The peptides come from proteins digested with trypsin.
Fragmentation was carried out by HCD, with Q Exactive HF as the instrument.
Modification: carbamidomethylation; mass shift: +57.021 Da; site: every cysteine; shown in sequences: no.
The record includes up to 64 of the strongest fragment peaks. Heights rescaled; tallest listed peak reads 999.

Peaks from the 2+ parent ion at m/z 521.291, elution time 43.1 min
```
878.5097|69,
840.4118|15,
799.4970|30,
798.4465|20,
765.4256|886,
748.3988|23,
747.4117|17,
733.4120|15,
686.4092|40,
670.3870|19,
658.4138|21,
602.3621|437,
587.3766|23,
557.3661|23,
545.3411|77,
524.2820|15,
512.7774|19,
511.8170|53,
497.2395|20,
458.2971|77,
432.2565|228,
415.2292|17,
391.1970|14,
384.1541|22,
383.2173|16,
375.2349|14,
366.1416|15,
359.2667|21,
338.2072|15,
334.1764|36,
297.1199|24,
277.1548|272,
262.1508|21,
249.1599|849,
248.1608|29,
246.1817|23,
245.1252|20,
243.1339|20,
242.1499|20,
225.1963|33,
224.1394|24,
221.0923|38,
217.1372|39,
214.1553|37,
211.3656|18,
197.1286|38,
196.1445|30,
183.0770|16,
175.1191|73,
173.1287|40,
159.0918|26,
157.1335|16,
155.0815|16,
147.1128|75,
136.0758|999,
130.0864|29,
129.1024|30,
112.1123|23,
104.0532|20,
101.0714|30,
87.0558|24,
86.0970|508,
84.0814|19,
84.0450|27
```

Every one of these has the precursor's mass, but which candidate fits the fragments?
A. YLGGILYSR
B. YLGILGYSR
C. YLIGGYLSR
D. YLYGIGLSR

YLYGIGLSR, choice D. The b and y ion matches total 8 for A, 7 for B, 7 for C and 11 for D.

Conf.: 99%
Labelled peaks: 86.0970 [imm L/I], 136.0758 [imm Y], 175.1191 [y1], 221.0923 [internal-YG], 245.1252 [y2-NH3], 249.1599 [a2], 262.1508 [y2], 277.1548 [b2], 334.1764 [internal-LYG], 375.2349 [y3], 383.2173 [y7(2+)], 391.1970 [internal-YGIG], 415.2292 [y4-NH3], 432.2565 [y4], 497.2395 [b4], 512.7774 [precursor-NH3(2+)], 545.3411 [y5], 602.3621 [y6], 747.4117 [y7-H2O], 748.3988 [y7-NH3], 765.4256 [y7], 878.5097 [y8]